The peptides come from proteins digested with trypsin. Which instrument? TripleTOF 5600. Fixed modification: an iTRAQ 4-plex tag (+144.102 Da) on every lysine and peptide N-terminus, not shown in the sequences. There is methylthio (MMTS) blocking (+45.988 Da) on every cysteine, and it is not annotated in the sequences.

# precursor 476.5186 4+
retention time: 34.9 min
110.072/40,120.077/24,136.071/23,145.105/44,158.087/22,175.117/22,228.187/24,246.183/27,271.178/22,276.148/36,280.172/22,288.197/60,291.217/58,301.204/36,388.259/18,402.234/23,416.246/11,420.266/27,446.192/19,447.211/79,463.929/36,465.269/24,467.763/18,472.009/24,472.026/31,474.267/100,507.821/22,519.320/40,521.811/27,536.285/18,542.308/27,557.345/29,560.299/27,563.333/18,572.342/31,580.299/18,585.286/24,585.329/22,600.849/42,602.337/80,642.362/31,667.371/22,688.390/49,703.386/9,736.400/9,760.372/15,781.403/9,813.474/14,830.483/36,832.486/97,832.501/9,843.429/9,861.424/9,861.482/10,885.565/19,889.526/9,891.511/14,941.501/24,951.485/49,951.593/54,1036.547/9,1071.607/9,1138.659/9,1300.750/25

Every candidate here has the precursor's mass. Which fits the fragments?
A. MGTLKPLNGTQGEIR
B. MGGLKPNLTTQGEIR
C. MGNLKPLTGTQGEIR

C = MGNLKPLTGTQGEIR. The number of matched b and y ions is 7 for A, 6 for B and 13 for C.

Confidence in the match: 0.99
Annotated peaks:
ion	m/z
y4	474.267
y5	602.337
b3	447.211
y2	288.197
b9²⁺	600.849
b1	276.148
parent-H2O⁴⁺	472.026
b10-H2O²⁺	642.362
b8²⁺	572.342
int. GNLK	557.345
b7²⁺	521.811
b4	560.299
b6²⁺	465.269
y5-NH3	585.286
y1	175.117
y2-NH3	271.178
y10²⁺	536.285
b8-H2O²⁺	563.333
y6	703.386
y8-H2O	843.429
b5	832.501
y8	861.424